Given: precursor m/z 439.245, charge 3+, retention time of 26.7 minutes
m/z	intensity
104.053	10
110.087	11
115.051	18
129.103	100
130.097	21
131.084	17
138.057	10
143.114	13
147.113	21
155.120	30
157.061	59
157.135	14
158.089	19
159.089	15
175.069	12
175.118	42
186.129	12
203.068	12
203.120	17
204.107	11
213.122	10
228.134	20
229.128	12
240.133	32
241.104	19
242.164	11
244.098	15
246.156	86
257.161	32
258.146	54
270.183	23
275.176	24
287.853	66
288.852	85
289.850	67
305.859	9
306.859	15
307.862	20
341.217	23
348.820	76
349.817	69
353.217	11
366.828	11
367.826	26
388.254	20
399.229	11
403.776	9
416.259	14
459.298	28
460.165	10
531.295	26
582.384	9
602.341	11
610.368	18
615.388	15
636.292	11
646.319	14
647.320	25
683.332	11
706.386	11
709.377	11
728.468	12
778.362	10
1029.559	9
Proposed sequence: SDQEKLGVAIQK, probable
Elemental formula: C56H98N16O20 | Calculated monoisotopic mass: 1314.7143 Da | Intensity explained: 22% | Neutral mass: 1314.713 Da | Residues the ladder does not order: S1-D2, Q3-E4, G7-V8
Peaks accounted for:
104.053	10	none
110.087	11	none
115.051	18	none
129.103	100	y1-H2O+
130.097	21	none
131.084	17	none
138.057	10	none
143.114	13	none
147.113	21	y1+
155.120	30	none
157.061	59	none
157.135	14	none
158.089	19	none
159.089	15	none
175.069	12	a2+
175.118	42	none
186.129	12	none
203.068	12	b2+
203.120	17	none
204.107	11	none
213.122	10	none
228.134	20	none
229.128	12	none
240.133	32	none
241.104	19	none
242.164	11	none
244.098	15	none
246.156	86	none
257.161	32	y2-H2O+
258.146	54	y2-NH3+
270.183	23	none
275.176	24	y2+
287.853	66	none
288.852	85	none
289.850	67	none
305.859	9	none
306.859	15	none
307.862	20	none
341.217	23	none
348.820	76	none
349.817	69	none
353.217	11	none
366.828	11	none
367.826	26	none
388.254	20	y3+
399.229	11	none
403.776	9	none
416.259	14	none
459.298	28	y4+
460.165	10	b4+
531.295	26	none
582.384	9	none
602.341	11	none
610.368	18	none
615.388	15	y6+
636.292	11	none
646.319	14	none
647.320	25	none
683.332	11	b6-H2O+
706.386	11	none
709.377	11	none
728.468	12	y7+
778.362	10	none
1029.559	9	none

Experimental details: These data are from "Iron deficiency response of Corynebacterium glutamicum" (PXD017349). The sample was taken from Corynebacterium glutamicum ATCC 13032. The study examines how the soil bacterium Corynebacterium glutamicum adjusts its proteome to iron limitation during growth in glucose minimal medium. Wild-type cells were grown with regular (36 µM) or low (1 µM) iron in biological triplicates, with technical replicates, and harvested in late exponential phase. They were analysed by shotgun nanoLC-MS/MS and SWATH-MS quantification. Sample details: strain: ATCC 13032; genotype: wild type; material: cells; medium: glucose minimal medium; time: late exponential phase; treatment: regular iron; dose: 36 µM iron. Proteins were proteolysed with trypsin. Spectrometer: TripleTOF 6600.